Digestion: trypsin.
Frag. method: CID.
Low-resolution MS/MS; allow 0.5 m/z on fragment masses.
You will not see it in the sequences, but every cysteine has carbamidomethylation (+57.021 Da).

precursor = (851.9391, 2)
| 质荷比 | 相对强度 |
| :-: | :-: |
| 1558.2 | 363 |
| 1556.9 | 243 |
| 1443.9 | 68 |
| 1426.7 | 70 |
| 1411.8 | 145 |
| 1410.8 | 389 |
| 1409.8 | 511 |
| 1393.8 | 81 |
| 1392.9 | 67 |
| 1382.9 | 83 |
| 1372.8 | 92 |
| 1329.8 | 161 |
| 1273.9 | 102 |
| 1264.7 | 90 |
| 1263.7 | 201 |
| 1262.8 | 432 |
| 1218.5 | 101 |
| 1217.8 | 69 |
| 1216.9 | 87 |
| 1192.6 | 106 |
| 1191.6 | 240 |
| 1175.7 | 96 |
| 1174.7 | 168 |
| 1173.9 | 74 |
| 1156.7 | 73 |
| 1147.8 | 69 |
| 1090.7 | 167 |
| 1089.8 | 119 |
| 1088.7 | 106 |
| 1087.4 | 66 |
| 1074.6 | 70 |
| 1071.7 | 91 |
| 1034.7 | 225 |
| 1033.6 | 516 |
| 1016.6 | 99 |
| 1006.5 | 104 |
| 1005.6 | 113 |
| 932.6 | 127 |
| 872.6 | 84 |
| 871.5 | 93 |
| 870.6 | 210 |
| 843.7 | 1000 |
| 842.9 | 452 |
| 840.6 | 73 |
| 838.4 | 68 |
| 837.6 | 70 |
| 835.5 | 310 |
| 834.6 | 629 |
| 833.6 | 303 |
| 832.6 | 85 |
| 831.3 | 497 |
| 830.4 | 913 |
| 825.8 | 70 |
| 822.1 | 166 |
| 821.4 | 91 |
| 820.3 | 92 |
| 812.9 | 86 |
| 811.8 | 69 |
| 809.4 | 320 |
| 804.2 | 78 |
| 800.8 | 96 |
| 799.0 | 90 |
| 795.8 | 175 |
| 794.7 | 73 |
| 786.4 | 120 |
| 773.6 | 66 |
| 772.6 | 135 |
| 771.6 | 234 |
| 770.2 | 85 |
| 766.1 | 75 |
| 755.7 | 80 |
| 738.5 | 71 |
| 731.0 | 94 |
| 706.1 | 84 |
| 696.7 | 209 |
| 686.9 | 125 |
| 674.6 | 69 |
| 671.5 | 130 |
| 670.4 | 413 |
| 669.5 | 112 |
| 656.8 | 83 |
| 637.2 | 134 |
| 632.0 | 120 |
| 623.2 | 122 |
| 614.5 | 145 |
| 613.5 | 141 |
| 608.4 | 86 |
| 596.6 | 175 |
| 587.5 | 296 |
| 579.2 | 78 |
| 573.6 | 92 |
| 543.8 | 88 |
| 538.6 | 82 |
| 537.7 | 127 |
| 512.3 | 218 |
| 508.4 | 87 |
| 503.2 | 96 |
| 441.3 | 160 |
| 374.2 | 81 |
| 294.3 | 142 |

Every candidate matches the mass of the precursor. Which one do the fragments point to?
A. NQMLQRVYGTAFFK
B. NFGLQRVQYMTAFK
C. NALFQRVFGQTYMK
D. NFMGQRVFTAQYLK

Option A. Matched b and y ions by option: 24 for A, 5 for B, 7 for C and 5 for D.

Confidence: firm
Ions assigned:
- y2, 294.3
- b3, 374.2
- y3, 441.3
- y4, 512.3
- a5 or b10-18^2, 587.5
- y5, 613.5
- y6, 670.4
- y6 isotope, 671.5
- y12^2, 731.0
- b6, 771.6
- b6 isotope, 772.6
- y7, 833.6
- p-18^2, 842.9
- b7, 870.6
- b7 isotope, 871.5
- y8, 932.6
- b8-17, 1016.6
- b8, 1033.6
- b8 isotope, 1034.7
- y9-17, 1071.7
- y9, 1088.7
- b9, 1090.7
- b10-18, 1173.9
- b10-17, 1174.7
- b10-17 isotope, 1175.7
- b10, 1191.6
- b10 isotope, 1192.6
- y10, 1216.9
- y10 isotope, 1217.8
- b11, 1262.8
- b11 isotope, 1263.7
- y11, 1329.8
- b12-17, 1392.9
- b12, 1409.8
- b12 isotope, 1410.8
- y12-17, 1443.9
- b13, 1556.9